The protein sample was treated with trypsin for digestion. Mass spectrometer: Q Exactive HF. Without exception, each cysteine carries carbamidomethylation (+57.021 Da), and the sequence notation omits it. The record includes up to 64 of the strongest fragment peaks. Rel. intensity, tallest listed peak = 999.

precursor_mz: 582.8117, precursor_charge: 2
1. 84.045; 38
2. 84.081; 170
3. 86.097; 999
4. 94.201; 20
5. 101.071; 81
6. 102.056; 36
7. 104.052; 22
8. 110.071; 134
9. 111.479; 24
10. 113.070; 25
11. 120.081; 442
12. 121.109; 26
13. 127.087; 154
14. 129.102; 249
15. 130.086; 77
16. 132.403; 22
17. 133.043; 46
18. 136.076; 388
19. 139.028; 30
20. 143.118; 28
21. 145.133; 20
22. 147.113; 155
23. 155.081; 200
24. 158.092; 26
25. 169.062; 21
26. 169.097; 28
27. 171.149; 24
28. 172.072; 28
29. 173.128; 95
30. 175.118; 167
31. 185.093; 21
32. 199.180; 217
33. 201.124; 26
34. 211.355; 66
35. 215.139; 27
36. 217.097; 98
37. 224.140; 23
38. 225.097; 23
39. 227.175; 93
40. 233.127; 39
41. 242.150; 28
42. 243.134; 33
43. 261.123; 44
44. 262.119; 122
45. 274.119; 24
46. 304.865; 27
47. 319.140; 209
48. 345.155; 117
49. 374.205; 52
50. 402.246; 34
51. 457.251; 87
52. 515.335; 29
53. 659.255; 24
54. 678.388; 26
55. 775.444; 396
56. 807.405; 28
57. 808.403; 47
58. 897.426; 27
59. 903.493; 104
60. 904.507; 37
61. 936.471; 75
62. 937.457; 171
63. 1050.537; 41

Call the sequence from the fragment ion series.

Given a precursor m/z of 582.8117 and a charge of 2+, the neutral mass equals 1163.609 Da.

Take water plus a proton (19.018) as the start and read the y series from the C-terminus:
y1 175.118: +156.100 = R
y3 402.246: +227.128 = maybe A + R, or L/I + N, or Q + V; order not shown
y4 515.335: +113.089 = L/I
y5 678.388: +163.053 = Y
y6 775.444: +97.056 = P
y? 903.493: +128.049 = maybe Q, or A + G; order not shown
From the last y ion to the intact peptide (MH+): 261.12 = maybe F + N; order not shown

b ions, from the N-terminus, starting at a proton (1.007):
b2 262.119: +261.112 = maybe F + N; order not shown
b3 319.140: +57.021 = G

The complement of y 775.444 lies 71.04 from b 319.140: A

The steps fix (261.112 Da)GAPYL(227.128 Da)R, where a mass stands for residues that they leave open. Each L may be isoleucine.

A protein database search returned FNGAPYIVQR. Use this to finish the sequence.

- FN: calculated 261.111, observed 261.112
- VQ: calculated 227.127, observed 227.128
The whole peptide comes to 1163.609 Da, against 1163.609 measured.

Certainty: 99%
Labelled peaks: 175.118 (y(1)) | 402.246 (y(3)) | 515.335 (y(4)) | 678.388 (y(5)) | 775.444 (y(6)) | 903.493 (y(8)) | 262.119 (b(2)) | 319.140 (b(3)) | 158.092 (y(1)-NH3) | 169.097 (internal AP) | 172.072 (internal NG) | 233.127 (internal PY-CO) | 261.123 (internal PY) | 374.205 (internal PYI) | 84.045 (immonium Q-NH3) | 86.097 (immonium L/I) | 101.071 (immonium Q) | 120.081 (immonium F) | 136.076 (immonium Y)